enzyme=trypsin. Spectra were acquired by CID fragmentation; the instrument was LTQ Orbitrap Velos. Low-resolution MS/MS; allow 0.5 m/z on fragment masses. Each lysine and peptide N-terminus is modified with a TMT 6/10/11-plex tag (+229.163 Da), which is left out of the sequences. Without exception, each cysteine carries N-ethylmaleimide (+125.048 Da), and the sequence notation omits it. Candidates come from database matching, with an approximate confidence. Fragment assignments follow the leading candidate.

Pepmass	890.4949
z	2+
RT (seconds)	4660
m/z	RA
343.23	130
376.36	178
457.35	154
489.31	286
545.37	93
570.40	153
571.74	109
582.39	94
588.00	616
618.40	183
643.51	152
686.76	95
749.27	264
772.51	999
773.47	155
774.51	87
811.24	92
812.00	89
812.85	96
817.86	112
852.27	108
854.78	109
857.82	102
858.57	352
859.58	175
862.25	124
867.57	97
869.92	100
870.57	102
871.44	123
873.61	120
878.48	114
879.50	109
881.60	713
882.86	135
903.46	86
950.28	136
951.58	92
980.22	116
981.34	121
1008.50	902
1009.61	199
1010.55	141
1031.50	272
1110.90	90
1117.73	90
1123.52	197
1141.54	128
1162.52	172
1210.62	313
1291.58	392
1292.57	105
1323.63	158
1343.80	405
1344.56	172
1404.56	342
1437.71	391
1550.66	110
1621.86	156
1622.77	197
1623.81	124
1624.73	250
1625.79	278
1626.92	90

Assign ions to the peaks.
376.36 [y1], 489.31 [y2], 618.40 [y3], 749.27 [y4], 1008.50 [y6], 1123.52 [y7], 1210.62 [y8], 1323.63 [y9], 1437.71 [y10], 343.23 [b1], 457.35 [b2], 570.40 [b3], 772.51 [b5], 903.46 [b6], 1031.50 [b7], 1162.52 [b8], 1291.58 [b9], 1404.56 [b10], 881.60 [prec-H2O++], 773.47 [b5 iso1], 1009.61 [y6 iso1], 1292.57 [b9 iso1]

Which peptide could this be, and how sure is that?
INLSDMQMEIK 99%